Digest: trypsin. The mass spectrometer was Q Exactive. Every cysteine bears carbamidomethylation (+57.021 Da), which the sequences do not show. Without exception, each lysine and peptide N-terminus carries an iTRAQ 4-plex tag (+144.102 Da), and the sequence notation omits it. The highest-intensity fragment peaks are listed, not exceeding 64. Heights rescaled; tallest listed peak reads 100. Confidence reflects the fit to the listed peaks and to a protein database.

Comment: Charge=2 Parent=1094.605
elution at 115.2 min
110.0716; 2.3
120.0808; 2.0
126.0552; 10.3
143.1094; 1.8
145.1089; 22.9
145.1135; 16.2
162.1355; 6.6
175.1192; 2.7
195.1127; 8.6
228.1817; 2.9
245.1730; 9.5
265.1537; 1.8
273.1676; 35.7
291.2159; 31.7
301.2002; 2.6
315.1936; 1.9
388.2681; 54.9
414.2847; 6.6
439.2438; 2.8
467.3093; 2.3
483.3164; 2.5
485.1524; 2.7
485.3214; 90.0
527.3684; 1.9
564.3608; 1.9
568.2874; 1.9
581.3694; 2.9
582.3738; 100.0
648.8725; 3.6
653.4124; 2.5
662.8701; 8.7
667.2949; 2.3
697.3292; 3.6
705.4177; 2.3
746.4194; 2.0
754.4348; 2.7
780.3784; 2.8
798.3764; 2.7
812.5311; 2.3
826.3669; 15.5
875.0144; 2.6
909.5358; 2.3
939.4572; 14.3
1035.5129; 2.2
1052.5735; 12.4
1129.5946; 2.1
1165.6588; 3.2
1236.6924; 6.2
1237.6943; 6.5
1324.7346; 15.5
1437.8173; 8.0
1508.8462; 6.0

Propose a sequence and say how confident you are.
QPS(ph)EEEIIKLAPPPK (99%)

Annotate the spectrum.
y1 (291.2159), y2 (388.2681), y3 (485.3214), y4 (582.3738), y5 (653.4124), b1 (273.1676), y3-H2O (467.3093), y4-H2O (564.3608), y14-H3PO4^2 (909.5358), b3-H3PO4 (439.2438), b4-H3PO4 (568.2874), b5-H3PO4 (697.3292), b6-H3PO4 (826.3669), b7-H3PO4 (939.4572), b9-H3PO4 (1324.7346), b9-H3PO4^2 (662.8701), b10-H3PO4 (1437.8173), b11-H3PO4 (1508.8462), a1 (245.1730), internal PP (195.1127), intact tag (145.1089)

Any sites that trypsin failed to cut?
Count: 1. Location: after K9.